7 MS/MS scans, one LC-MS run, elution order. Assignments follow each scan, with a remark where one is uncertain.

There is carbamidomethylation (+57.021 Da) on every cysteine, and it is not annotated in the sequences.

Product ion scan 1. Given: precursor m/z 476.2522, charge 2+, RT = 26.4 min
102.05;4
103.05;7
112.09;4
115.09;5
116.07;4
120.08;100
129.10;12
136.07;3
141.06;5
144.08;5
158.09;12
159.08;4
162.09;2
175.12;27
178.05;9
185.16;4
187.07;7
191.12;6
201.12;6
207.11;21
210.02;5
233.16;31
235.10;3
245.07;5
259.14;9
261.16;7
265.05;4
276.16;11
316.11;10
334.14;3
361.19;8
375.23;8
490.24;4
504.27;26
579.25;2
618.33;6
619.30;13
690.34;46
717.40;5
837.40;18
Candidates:
1. IFADEVTR selected as M+1, probability 0.90
Mods: none
Cleavages seen: 7 of 7
Fragment ions:
175.12	y1
276.16	y2
375.23	y3
504.27	y4
619.30	y5
690.34	y6
837.40	y7
261.16	b2
158.09	y1-17
259.14	y2-17
233.16	a2
159.08	internal AD-28
187.07	internal AD
201.12	internal VT
245.07	internal DE
316.11	internal ADE
334.14	internal FAD
102.05	immonium E
112.09	immonium R-17
120.08	immonium F

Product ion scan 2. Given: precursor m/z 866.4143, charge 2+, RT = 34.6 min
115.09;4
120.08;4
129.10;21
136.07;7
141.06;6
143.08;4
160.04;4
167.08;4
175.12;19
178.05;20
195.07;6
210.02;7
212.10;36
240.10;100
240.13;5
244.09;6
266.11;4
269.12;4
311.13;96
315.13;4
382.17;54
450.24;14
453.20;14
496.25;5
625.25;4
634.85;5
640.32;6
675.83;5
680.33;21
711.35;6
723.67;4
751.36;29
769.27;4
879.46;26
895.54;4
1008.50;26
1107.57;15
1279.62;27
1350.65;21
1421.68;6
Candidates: no peptide assigned

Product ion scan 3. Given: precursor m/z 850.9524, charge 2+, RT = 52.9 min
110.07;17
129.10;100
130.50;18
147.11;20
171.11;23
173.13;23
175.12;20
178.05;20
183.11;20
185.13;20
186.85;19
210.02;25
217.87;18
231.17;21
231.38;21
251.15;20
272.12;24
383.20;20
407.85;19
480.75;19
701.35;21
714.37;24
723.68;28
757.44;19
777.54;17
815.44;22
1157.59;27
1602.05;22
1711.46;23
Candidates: not identified

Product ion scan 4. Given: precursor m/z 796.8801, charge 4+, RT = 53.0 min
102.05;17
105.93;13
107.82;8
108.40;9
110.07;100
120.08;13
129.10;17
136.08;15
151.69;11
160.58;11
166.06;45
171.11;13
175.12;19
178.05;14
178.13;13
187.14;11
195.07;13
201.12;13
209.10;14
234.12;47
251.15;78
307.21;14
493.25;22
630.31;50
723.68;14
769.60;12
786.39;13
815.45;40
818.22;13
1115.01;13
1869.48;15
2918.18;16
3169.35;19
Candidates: no peptide assigned

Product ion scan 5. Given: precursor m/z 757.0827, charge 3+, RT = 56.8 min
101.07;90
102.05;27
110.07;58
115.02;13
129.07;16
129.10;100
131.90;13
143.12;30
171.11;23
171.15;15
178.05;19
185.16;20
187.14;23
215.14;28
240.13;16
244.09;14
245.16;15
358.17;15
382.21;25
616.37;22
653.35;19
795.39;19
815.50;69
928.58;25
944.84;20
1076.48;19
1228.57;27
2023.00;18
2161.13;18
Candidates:
1. ASELRELGNEELLAKLREAK, probability 0.60
Fragment ions:
616.37	y5
815.50	y7
928.58	y8
1228.57	b11
129.10	y1-18
102.05	immonium E

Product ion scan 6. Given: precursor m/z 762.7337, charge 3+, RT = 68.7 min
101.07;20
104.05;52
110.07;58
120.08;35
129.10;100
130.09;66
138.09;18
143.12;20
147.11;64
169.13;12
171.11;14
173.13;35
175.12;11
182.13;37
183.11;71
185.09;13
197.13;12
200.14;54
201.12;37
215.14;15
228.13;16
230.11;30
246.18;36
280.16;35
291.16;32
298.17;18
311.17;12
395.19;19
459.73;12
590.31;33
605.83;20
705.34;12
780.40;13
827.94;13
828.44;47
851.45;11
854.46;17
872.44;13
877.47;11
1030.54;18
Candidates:
1. QVTTLALSFDHRLVDGELGSK, probability 0.90
Mods: none
Cleavages seen: 9 of 20
Protein's organism: Streptomyces coelicolor
Fragment ions:
147.11	y1
291.16	y3
590.31	y6
705.34	y7
605.83	y11(2+)
780.40	y14(2+)
872.44	y16(2+)
228.13	b2
877.47	b16(2+)
129.10	y1-18
130.09	y1-17
827.94	y15-18(2+)
828.44	y15-17(2+)
311.17	b3-18
101.07	a1
200.14	a2
143.12	internal LG-28
171.11	internal LG
173.13	internal VT-28
183.11	internal VT-18
197.13	internal TL-18
201.12	internal VT
215.14	internal TL
110.07	immonium H
120.08	immonium F

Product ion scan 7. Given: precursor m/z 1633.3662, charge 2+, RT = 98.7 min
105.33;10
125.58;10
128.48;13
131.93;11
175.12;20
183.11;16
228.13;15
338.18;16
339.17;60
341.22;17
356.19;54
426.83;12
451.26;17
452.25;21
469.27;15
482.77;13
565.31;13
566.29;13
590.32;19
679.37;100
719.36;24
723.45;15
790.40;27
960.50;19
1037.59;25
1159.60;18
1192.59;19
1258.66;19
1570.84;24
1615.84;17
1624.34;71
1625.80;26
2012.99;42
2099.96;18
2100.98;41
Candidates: none found

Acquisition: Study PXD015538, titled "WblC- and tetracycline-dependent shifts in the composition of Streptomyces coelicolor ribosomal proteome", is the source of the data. Species: Streptomyces coelicolor A3(2). YEME cultures treated with 0.25 µg/ml tetracycline for 2 h; 70S ribosomes purified by sucrose gradient, urea denatured, reduced, alkylated, trypsin digested, C18 cleaned; nanoLC C18 100 min gradient, Q Exactive HCD, label-free quantification in MaxQuant. Experimental condition: strain: A3(2); material: 70S ribosome fraction; genotype: wild type; treatment: untreated. Protease used: trypsin. Spectra were acquired by HCD fragmentation; the instrument was Q Exactive.